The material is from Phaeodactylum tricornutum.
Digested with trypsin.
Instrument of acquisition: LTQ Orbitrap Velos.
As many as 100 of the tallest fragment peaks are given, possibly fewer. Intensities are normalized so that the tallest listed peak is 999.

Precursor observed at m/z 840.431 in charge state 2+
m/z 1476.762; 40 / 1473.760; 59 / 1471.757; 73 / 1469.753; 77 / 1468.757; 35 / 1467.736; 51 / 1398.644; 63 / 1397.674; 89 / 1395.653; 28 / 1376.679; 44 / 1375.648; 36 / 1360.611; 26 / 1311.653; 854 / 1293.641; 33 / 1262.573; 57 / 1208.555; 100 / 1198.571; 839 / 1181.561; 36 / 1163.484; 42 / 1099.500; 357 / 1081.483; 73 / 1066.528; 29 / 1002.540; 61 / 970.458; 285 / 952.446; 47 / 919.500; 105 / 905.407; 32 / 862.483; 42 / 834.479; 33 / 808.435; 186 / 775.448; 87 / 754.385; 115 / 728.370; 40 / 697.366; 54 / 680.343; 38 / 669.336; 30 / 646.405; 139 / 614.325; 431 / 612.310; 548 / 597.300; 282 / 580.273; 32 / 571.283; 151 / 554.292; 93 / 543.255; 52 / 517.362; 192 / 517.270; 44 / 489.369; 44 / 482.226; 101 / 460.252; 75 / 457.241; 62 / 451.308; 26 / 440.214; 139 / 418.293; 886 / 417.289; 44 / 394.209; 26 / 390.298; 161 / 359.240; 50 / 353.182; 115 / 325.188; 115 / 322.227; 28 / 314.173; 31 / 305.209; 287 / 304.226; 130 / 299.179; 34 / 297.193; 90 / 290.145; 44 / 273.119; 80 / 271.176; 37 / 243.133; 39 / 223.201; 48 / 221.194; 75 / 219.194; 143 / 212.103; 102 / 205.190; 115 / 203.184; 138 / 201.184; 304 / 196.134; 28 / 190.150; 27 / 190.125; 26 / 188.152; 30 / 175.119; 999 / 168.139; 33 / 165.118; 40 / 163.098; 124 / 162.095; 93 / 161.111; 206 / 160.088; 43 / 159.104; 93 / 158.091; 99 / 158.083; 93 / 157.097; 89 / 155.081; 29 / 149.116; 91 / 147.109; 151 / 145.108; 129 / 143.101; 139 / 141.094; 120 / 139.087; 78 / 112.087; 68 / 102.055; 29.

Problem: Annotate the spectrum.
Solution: y1 +R = 175.119, y2 +D = 290.145, y4 +GI = 460.252, y5 +G = 517.270, y6 +P = 614.325, y9 +SGM[+15.9949] = 905.407, y11 +EE = 1163.484, y12 +V = 1262.573, b1 +[+304.2054]-I = 418.293, b2 +V = 517.362, b3 +E = 646.405, b4 +E = 775.448, b5 +S = 862.483, b6 +G = 919.500, b7 +M[+15.9949] = 1066.528, y1-NH3 = 158.091, y2-NH3 = 273.119, y6-NH3 = 597.300, y8-CH4SO = 754.385, y10-CH4SO = 970.458, y11-CH4SO = 1099.500, y12-CH4SO = 1198.571, b7-CH4SO = 1002.540, a1 = 390.298, a2 = 489.369, a5 = 834.479, prec-CH4SO++ = 808.435, int PGG = 212.103, int PGGI = 325.188, int PGGID = 440.214, E immonium = 102.055, R-NH3 immonium = 112.087, intact tag = 305.209

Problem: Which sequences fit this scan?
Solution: [+304.2054]-IVEESGM[+15.9949]PGGIDR
ID confidence: 99%

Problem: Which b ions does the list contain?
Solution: b1, b2, b3, b4, b5, b6 and b7.

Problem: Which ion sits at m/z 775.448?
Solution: Identity of m/z 775.448: b4 - the first 4 residues (IVEE), charge 1+.

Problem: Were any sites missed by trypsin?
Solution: Zero.

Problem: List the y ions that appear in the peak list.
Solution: y1, y2, y4, y5, y6, y9, y11 and y12.